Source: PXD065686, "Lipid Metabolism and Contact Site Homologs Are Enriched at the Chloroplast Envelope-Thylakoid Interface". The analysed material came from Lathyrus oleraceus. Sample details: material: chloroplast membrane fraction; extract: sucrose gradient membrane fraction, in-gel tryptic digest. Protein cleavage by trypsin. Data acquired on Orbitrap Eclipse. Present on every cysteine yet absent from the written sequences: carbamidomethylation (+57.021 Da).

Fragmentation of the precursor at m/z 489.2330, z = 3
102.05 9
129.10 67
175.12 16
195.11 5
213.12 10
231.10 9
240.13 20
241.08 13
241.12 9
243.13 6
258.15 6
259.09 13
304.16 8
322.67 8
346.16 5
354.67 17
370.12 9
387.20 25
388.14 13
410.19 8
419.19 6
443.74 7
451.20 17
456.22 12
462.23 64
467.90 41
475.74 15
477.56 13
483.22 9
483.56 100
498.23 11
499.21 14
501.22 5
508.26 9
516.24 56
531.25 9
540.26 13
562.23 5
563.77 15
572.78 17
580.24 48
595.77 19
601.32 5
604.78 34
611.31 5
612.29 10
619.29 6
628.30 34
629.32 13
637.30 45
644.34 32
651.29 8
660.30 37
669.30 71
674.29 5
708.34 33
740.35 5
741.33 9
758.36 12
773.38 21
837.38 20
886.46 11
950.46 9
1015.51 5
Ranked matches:
1) KEEELEKEM(+15.99)ER - almost certain
PTMs: oxidation on M9
Elemental formula: C59H100N16O25S
Theoretical neutral mass: 1464.6766 Da
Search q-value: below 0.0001
Measured neutral mass: 1464.677 Da
Order taken from the database: none
Explained peaks: 483.56 (prec-NH3 3+) | 669.30 (y10 2+) | 516.24 (y4-CH4SO) | 580.24 (y4) | 637.30 (y10-CH4SO 2+) | 467.90 (prec-CH4SO 3+) | 660.30 (y10-H2O 2+) | 604.78 (y9 2+) | 708.34 (y5) | 644.34 (y5-CH4SO) | 387.20 (y3-CH4SO) | 773.38 (y6-CH4SO) | 837.38 (y6) | 240.13 (b2-H2O) | 595.77 (y9-H2O 2+) | 572.78 (y9-CH4SO 2+) | 451.20 (y3) | 354.67 (y5 2+) | 175.12 (y1) | 475.74 (y7 2+) | 499.21 (b4-NH3) | 259.09 (int. EE) | 629.32 (b5) | 388.14 (int. EEE) | 540.26 (y8 2+) | 241.08 (int. EE-H2O) | 758.36 (b6) | 886.46 (b7) | 612.29 (b5-NH3) | 531.25 (y8-H2O 2+) | 231.10 (int. EE-CO) | 102.05 (E immonium) | 950.46 (y7) | 508.26 (b8 2+) | 241.12 (b2-NH3) | 370.12 (int. EEE-H2O) | 741.33 (b6-NH3) | 410.19 (y6-H2O 2+) | 304.16 (y2) | 322.67 (y5-CH4SO 2+) | 443.74 (y7-CH4SO 2+) | 258.15 (b2) | 419.19 (y6 2+) | 243.13 (int. EL) | 501.22 (int. EEEL) | 562.23 (y4-H2O) | 1015.51 (b8) | 740.35 (b6-H2O) | 346.16 (y5-NH3 2+) | 611.31 (b5-H2O) | 601.32 (a5)